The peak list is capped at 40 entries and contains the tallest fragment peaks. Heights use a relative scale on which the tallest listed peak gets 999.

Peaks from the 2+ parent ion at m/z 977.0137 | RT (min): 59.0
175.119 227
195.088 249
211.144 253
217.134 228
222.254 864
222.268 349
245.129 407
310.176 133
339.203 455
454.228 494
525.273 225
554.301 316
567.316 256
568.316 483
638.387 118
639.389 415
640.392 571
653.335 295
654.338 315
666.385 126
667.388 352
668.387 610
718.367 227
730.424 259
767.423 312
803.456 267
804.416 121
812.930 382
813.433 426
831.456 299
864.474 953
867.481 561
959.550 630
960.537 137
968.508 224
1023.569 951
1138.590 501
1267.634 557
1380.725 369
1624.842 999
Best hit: EAKPFIEDGVHSQNLIR - 0.99
PTMs: none
Formula: C86H137N25O27
Mass error: +0.7 ppm
Cleavages seen: 8 of 16
Precursor neutral mass: 1952.013 Da
Order taken from the database: E1-K3, P4-F5, G9-V10, S12-I16
Peak annotations: 1624.84 y14 | 1023.57 y9 | 867.48 y7 | 1267.63 y11 | 1138.59 y10 | 813.43 y14^2+i | 812.93 y14^2 | 1380.73 y12 | 730.42 y6 | 175.12 y1 | 968.51 precursor-17^2 | 804.42 y14-17^2

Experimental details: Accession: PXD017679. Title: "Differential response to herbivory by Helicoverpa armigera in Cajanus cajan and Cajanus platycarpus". The sample was taken from Cajanus cajan. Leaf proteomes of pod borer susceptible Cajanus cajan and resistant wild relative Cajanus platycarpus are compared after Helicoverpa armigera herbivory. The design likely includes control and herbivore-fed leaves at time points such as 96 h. Sample conditions: material: leaf. enzyme=trypsin. Source instrument: Q Exactive HF.